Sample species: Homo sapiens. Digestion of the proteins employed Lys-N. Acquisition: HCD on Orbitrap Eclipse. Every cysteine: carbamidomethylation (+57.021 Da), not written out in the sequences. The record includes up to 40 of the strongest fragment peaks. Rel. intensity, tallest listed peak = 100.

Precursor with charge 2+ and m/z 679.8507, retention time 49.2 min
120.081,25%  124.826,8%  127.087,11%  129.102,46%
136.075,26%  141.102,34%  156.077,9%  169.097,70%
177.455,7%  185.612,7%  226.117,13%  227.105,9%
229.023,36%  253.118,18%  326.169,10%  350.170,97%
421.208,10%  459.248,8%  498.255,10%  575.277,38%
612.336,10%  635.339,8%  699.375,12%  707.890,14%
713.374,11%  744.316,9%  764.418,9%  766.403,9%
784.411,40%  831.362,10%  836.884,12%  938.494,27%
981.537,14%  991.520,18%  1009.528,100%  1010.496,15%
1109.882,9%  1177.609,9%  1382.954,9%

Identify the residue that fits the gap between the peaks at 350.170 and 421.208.
The separation is 71.038, consistent with alanine (A) at residue mass 71.037.

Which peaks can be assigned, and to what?
253.118	y2+
350.170	y3+
421.208	y4+
575.277	y6+
612.336	b6+
713.374	b7+
784.411	b8+
938.494	b10+
1009.528	b11+
1177.609	b13+
766.403	b8-H2O+
991.520	b11-H2O+
981.537	a11+
141.102	internal AP-CO
169.097	internal AP
226.117	internal APG
326.169	internal PEV
498.255	internal PEVTA
136.075	imm Y

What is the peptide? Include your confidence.
KSAPEVTAPGAPAY [99%]

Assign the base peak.
Identity of m/z 1009.528: b11+ - the first 11 residues (KSAPEVTAPGA), charge 1+.

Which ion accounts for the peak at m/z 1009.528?
m/z 1009.528 is labelled b11+, which refers to the first 11 residues (KSAPEVTAPGA), charge 1+.

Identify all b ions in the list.
b6, b7, b8, b10, b11 and b13.